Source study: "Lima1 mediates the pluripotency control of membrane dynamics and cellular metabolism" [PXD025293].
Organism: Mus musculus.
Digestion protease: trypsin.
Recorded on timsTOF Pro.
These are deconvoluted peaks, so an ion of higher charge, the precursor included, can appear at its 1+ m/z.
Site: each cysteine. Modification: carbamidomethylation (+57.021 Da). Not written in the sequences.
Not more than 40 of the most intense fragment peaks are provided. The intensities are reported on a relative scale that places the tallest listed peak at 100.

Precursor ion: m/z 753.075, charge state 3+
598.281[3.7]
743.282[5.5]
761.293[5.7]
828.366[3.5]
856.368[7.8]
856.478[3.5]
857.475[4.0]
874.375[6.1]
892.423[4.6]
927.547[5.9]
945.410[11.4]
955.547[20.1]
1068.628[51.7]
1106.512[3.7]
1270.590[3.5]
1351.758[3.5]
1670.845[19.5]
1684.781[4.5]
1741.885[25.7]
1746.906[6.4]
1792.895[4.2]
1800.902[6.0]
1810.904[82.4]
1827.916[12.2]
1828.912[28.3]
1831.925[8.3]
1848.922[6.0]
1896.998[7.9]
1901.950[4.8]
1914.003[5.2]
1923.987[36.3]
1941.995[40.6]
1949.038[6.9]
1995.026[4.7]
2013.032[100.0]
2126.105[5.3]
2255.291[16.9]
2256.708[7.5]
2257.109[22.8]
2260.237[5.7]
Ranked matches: {"IGLIHGHQVIPWGDM[Oxidation]ASLALL": "95%"}
Mods: oxidation on M15
Molecular formula: C104H165N27O27S
Calculated monoisotopic mass: 2256.2089 Da
Share of listed intensity explained: 72%
Backbone bonds with an ion: 10 of 20
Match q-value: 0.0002
Precursor neutral mass: 2256.203 Da
Peptide ends: one end was not made by the enzyme
Order not shown by the fragments: I1-Q8, P11-W12, G13-M15
Matched peaks:
b8	856.478
a9	927.547
b9	955.547
b10	1068.628
b12	1351.758
b15	1670.845
b16	1741.885
b17-H2O	1810.904
b17	1828.912
a18	1914.003
b18-H2O	1923.987
b18	1941.995
b19-CH4SO	1949.038
b19-H2O	1995.026
b19	2013.032
b20	2126.105